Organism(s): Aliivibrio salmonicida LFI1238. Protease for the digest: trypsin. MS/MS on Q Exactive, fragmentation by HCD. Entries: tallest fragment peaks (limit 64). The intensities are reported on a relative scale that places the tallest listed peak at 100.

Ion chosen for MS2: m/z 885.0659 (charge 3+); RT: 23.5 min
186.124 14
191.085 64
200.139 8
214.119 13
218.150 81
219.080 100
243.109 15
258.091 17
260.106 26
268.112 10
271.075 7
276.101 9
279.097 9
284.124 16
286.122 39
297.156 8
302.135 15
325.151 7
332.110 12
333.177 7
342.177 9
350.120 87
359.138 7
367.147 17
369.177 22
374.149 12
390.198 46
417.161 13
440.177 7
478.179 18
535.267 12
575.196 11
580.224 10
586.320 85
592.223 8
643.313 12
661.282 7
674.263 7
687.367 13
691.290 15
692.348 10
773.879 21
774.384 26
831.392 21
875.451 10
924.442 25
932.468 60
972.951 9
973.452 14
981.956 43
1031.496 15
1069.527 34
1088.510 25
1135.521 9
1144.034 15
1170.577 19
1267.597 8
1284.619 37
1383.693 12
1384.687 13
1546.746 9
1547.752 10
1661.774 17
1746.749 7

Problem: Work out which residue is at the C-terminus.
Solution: Lysine (K).

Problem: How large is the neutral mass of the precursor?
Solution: The neutral mass is 2652.176 Da, from (m/z − 1.00728) × 3.

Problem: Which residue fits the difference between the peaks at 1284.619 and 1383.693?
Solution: Gap of 99.074 observed, consistent with residue mass 99.068 for valine (V).

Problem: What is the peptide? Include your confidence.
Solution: M(ox)AMQNVDSVDYVNTHGTSTPVGDAK
Confidence in the match: 0.98

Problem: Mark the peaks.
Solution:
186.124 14 int. NV-CO
191.085 64 a2
200.139 8 y2-H2O
214.119 13 int. NV
218.150 81 y2
219.080 100 b2
243.109 15 int. QN
258.091 17 ?
260.106 26 int. MQ
268.112 10 ?
271.075 7 ?
276.101 9 ?
279.097 9 int. DY
284.124 16 int. VDS-H2O
286.122 39 b3-CH4SO
297.156 8 ?
302.135 15 int. VDS
325.151 7 ?
332.110 12 b3-H2O
333.177 7 y3
342.177 9 int. QNV
350.120 87 b3
359.138 7 ?
367.147 17 ?
369.177 22 int. PVGD
374.149 12 int. MQN
390.198 46 y4
417.161 13 int. DSVD
440.177 7 ?
478.179 18 b4
535.267 12 y11++
575.196 11 b5-NH3
580.224 10 ?
586.320 85 y6
592.223 8 b5
643.313 12 ?
661.282 7 ?
674.263 7 b6-NH3
687.367 13 y7
691.290 15 b6
692.348 10 y14++
773.879 21 y15++
774.384 26 y15++ isotope
831.392 21 y16++
875.451 10 y9
924.442 25 y18++
932.468 60 y10
972.951 9 y19-H2O++
973.452 14 y19-H2O++ isotope
981.956 43 y19++
1031.496 15 y20++
1069.527 34 y11
1088.510 25 y21++
1135.521 9 ?
1144.034 15 y22-NH3++
1170.577 19 y12
1267.597 8 y13-NH3
1284.619 37 y13
1383.693 12 y14
1384.687 13 y14 isotope
1546.746 9 y15
1547.752 10 y15 isotope
1661.774 17 y16
1746.749 7 ?

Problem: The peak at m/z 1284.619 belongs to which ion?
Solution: You are looking at y13 at m/z 1284.619, which corresponds to the last 13 residues (NTHGTSTPVGDAK), charge 1+.

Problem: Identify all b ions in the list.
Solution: b2, b3, b4, b5 and b6.

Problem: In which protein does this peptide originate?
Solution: 3-oxoacyl-[acyl-carrier-protein] synthase 1 (fabB, B6EIW2), residues 281 to 305.